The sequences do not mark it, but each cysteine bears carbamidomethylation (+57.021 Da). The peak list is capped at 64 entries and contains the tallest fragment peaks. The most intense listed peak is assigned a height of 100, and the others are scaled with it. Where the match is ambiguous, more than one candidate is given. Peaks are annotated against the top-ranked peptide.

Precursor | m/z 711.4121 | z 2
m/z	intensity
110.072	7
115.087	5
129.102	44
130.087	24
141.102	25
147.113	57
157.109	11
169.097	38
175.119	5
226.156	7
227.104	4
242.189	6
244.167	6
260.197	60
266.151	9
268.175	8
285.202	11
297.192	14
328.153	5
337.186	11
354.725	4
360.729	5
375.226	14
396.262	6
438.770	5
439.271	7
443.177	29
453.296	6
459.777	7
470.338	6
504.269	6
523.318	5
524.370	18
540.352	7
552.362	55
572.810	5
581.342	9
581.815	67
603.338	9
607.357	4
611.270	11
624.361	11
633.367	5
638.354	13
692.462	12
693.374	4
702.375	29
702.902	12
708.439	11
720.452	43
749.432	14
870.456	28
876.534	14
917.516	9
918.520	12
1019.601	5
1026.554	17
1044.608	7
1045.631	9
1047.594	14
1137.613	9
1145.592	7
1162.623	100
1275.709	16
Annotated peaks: y1 +K (147.113) | y2 +I (260.197) | y3 +D (375.226) | y4 +E (504.269) | y6 +PT (702.375) | y8 +PA (870.456) | y11 +PAV (1137.613) | b2 +RK (285.202) | b4 +PA (453.296) | b5 +V (552.362) | b7 +PA (720.452) | b7 2+ (360.729) | b9 2+ +PT (459.777) | b10 +E (1047.594) | b11 +D (1162.623) | b11 2+ (581.815) | b12 +I (1275.709) | b12 2+ (638.354) | y1-H2O (129.102) | y1-NH3 (130.087) | y2-H2O (242.189) | y12-H2O 2+ (624.361) | b2-NH3 (268.175) | b11-NH3 (1145.592) | b11-H2O 2+ (572.810) | a5 (524.370) | a7 (692.462) | a10 (1019.601) | prec-NH3 2+ (702.902) | int. PA-CO (141.102) | int. PA (169.097) | int. KP (226.156) | int. PAP (266.151) | int. KPA (297.192) | int. PTE (328.153) | int. KPAV (396.262) | int. PTED (443.177) | int. PAPTED (611.270)
Call: RKPAVPAPTEDIK
Confidence: confident
Modifications: none; Chemical formula: C63H108N18O19; Precursor error: +4.1 ppm; Intensity explained: 80%; Cleavages seen: 8 of 12; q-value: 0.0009; Neutral mass: 1420.810 Da; Order not fixed by the main ion series: R1-K2, P3-A4, P6-A7, P8-T9

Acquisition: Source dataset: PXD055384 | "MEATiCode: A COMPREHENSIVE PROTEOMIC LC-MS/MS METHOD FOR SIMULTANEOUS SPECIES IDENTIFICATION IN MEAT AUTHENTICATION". Sample details: extract: ammonium bicarbonate protein extract, tryptic digest. The enzyme used for digestion was trypsin. Peptides were fragmented with HCD and the spectra were recorded on Q Exactive.